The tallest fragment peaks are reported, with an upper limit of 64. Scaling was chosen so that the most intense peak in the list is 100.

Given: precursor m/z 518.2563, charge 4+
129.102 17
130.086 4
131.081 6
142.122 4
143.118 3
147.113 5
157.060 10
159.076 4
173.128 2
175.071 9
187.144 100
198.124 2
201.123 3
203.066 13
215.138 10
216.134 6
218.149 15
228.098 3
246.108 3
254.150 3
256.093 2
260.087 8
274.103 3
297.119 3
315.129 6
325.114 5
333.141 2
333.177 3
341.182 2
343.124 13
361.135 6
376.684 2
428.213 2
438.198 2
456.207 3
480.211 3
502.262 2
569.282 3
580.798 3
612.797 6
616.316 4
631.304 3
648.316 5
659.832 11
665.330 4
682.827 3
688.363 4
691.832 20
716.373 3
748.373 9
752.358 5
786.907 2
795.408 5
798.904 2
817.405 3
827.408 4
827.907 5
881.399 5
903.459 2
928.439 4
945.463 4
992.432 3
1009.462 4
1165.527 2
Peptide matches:
1. TISDGTISASKQESGKM(+15.99)DAK | very high
Mass error: +0.7 ppm
Cleavages seen: 16 of 19
Source protein: Formin-binding protein 1-like (FNBP1L, Q5T0N5)
Peak identities: 147.113 -> y1, 218.149 -> y2, 333.177 -> y3, 480.211 -> y4, 665.330 -> y6, 752.358 -> y7, 376.684 -> y7 2+, 881.399 -> y8, 1009.462 -> y9, 569.282 -> y10 2+, 612.797 -> y11 2+, 648.316 -> y12 2+, 691.832 -> y13 2+, 748.373 -> y14 2+, 798.904 -> y15 2+, 827.408 -> y16 2+, 928.439 -> y18 2+, 215.138 -> b2, 659.832 -> b13 2+, 129.102 -> y1-H2O, 130.086 -> y1-NH3, 201.123 -> y2-NH3, 688.363 -> y7-CH4SO, 817.405 -> y8-CH4SO, 945.463 -> y9-CH4SO, 992.432 -> y9-NH3, 580.798 -> y11-CH4SO 2+, 616.316 -> y12-CH4SO 2+, 682.827 -> y13-H2O 2+, 716.373 -> y14-CH4SO 2+, 795.408 -> y16-CH4SO 2+, 456.207 -> b5-H2O, 187.144 -> a2, 131.081 -> internal-GT-CO, 159.076 -> internal-GT, 175.071 -> internal-SD-CO, 198.124 -> internal-SK-H2O, 203.066 -> internal-SD, 216.134 -> internal-SK, 228.098 -> internal-SAS-H2O, 246.108 -> internal-SAS, 256.093 -> internal-DGT-H2O, 260.087 -> internal-SDG, 274.103 -> internal-DGT, 361.135 -> internal-SDGT, 827.907 -> y16 2+ 13C

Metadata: Species of origin: Homo sapiens. The sample: clinical group: histologically normal; time: fetal; material: heart; extract: basic reversed-phase peptide fractionation; method: basic reversed-phase fractionation, LTQ Orbitrap Elite; fraction: 05. The sample was digested using trypsin. Peptide fragmentation: HCD.